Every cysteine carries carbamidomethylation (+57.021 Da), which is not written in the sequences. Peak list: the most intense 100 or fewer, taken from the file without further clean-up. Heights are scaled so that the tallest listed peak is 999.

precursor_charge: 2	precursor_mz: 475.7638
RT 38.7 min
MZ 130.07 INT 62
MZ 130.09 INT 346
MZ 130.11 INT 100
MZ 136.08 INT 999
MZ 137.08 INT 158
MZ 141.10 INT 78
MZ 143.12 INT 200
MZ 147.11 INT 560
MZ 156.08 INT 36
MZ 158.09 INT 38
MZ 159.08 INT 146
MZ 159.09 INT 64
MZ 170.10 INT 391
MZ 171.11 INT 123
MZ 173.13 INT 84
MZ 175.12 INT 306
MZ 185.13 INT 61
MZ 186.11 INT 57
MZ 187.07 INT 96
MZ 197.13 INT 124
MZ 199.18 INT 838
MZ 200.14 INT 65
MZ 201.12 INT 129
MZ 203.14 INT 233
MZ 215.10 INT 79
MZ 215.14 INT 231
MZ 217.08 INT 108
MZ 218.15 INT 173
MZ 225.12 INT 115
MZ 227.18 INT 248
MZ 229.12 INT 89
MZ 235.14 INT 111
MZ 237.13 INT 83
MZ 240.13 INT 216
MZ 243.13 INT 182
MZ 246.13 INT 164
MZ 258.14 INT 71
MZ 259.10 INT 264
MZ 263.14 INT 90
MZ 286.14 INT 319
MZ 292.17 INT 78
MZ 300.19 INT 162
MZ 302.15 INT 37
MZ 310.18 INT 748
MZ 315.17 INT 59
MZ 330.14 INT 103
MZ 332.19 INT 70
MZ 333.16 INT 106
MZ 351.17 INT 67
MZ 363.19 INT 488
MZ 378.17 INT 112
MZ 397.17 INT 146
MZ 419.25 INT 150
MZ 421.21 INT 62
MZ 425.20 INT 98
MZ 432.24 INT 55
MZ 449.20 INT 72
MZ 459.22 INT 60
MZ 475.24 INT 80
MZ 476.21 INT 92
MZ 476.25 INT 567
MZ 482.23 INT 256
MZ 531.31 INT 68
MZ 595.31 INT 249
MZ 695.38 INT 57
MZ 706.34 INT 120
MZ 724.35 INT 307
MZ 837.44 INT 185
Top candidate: ILELGDYK
Assignment confidence: 99%
Lower-ranked matches: none in contention
Modified residues: none | Elemental formula: C44H71N9O14 | Calculated monoisotopic mass: 949.5120 Da | Precursor mass error: +1.0 ppm | Bonds covered: 7 of 7 | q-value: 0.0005 | Protein's organism: Equus caballus | Neutral mass: 949.513 Da | Stretches of unproven order: none
Peak assignments: y1 (147.11); y2 (310.18); y3 (425.20); y4 (482.23); y5 (595.31); y6 (724.35); y7 (837.44); b2 (227.18); y1-NH3 (130.09); y2-H2O (292.17); y6-H2O (706.34); a2 (199.18); int. LG-CO (143.12); int. LG (171.11); int. LE-CO (215.14); int. LE-H2O (225.12); int. LE (243.13); int. LGD (286.14); int. LGDY (449.20); immonium Y (136.08); immonium Y+i (137.08)

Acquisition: Sample source (organism): Equus caballus. Sample conditions: material: synovial fluid; health: osteochondrosis; extract: ProteoMiner low-abundance protein enrichment, on-bead tryptic digest. Peptides were generated by digestion with trypsin. The measurements were made on Q Exactive.